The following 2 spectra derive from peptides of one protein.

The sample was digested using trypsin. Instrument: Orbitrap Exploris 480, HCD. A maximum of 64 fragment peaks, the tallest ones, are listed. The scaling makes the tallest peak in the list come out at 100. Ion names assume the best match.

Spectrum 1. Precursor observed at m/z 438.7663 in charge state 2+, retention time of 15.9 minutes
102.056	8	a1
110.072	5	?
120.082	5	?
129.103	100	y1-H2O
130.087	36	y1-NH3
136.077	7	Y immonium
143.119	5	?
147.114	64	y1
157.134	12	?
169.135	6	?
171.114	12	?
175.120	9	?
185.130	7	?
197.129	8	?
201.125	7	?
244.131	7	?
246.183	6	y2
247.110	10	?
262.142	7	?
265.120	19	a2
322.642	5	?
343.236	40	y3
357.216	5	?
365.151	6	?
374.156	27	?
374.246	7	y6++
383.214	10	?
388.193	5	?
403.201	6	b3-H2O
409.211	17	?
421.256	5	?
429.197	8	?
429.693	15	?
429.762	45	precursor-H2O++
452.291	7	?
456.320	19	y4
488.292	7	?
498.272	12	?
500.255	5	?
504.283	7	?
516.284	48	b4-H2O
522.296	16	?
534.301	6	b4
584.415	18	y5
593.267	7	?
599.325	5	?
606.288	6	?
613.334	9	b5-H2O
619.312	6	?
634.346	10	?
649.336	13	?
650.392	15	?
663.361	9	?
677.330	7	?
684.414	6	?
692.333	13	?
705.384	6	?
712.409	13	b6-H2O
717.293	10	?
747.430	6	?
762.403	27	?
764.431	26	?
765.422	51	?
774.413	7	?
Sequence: EYKLPVK (confident, 99%)
Probably co-isolated: IDKIFDK, charge 2, m/z 439.76; its peaks: 262.142 -> y2; 357.216 -> b3; 409.211 -> y3; 522.296 -> y4; 650.392 -> y5; 765.422 -> y6

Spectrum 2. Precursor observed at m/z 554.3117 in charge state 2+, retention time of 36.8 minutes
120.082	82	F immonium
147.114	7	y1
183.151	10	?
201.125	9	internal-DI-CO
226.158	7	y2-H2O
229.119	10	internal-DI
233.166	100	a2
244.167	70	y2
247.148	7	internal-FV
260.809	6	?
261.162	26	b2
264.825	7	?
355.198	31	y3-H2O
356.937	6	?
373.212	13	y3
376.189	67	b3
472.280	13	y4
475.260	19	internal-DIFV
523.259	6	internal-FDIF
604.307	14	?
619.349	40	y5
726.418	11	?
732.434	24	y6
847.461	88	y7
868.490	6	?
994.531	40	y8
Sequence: LFDIFVEPK (confident, 99%)

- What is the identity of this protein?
  Lysine--tRNA ligase (lysS, A0A4P6HML2, Solidesulfovibrio carbinolicus).

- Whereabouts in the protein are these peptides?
  EYKLPVK (10-16), LFDIFVEPK (395-403).

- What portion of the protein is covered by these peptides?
  The sequence coverage is 16 of 529 residues, equal to 3%.